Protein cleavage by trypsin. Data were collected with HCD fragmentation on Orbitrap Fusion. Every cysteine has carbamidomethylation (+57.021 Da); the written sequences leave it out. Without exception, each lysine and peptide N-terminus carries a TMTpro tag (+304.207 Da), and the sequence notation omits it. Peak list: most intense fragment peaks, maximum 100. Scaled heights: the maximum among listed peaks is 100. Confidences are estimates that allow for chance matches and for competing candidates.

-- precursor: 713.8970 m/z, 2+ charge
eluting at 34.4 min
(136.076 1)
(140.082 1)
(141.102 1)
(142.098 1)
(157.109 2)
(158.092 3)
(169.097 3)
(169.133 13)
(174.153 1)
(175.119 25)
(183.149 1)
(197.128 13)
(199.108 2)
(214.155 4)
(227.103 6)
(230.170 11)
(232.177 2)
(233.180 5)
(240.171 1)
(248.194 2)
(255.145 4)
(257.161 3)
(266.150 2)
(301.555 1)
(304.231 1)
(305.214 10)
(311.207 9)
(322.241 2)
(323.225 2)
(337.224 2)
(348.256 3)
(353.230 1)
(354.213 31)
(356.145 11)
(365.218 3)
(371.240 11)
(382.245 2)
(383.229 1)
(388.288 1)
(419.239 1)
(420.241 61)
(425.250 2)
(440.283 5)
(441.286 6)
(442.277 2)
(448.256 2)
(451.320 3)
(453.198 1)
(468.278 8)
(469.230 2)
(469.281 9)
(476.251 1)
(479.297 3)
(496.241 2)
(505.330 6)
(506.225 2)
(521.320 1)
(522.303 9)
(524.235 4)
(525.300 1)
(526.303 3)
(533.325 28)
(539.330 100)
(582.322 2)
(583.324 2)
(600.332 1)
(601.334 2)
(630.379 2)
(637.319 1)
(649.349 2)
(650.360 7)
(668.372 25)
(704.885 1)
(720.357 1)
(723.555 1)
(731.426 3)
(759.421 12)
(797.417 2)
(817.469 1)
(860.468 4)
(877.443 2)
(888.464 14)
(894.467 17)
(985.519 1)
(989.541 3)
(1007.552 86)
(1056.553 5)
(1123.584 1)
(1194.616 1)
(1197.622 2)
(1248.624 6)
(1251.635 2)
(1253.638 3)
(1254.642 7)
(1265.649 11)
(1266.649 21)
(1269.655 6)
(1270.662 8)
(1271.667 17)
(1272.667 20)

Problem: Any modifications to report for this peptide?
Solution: Nope.

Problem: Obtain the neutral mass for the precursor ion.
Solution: Taking the proton mass 1.00728 off the m/z and then multiplying by 2 gives 1425.779 Da.

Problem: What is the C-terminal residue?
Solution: Arginine, i.e. R.

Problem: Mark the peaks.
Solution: {"141.102": "int. PA-CO", "157.109": "y1-H2O", "158.092": "y1-NH3", "169.097": "int. PA", "169.133": "int. PV-CO", "175.119": "y1", "197.128": "int. PV", "199.108": "int. PE-CO", "227.103": "int. PE", "257.161": "y2-NH3", "266.150": "int. PAP", "305.214": "whole tag", "353.230": "y3-H2O", "354.213": "y3-NH3", "356.145": "int. PEE", "365.218": "int. PAPV", "371.240": "y3", "420.241": "b1", "425.250": "y4-NH3", "442.277": "y4", "453.198": "int. PEEP", "469.230": "int. LPEE", "505.330": "a2", "522.303": "y5-NH3", "524.235": "int. PEEPA", "533.325": "b2", "539.330": "y5", "630.379": "b3", "650.360": "y6-H2O", "668.372": "y6", "704.885": "parent-H2O²⁺", "731.426": "a4", "759.421": "b4", "797.417": "y7", "860.468": "a5", "877.443": "y8-NH3", "888.464": "b5", "894.467": "y8", "985.519": "b6", "989.541": "y9-H2O", "1007.552": "y9", "1056.553": "b7"}

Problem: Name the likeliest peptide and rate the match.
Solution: DLPEEPAPVR, firm

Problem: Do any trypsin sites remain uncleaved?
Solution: No missed cleavages.

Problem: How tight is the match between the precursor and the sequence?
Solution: Error +0.4 ppm vs. calculated m/z 713.8967.

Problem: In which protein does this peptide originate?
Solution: Leucine-rich PPR motif-containing protein, mitochondrial (Lrpprc, Q5SGE0), residues 67 to 76.

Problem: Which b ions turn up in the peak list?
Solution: b1, b2, b3, b4, b5, b6 and b7.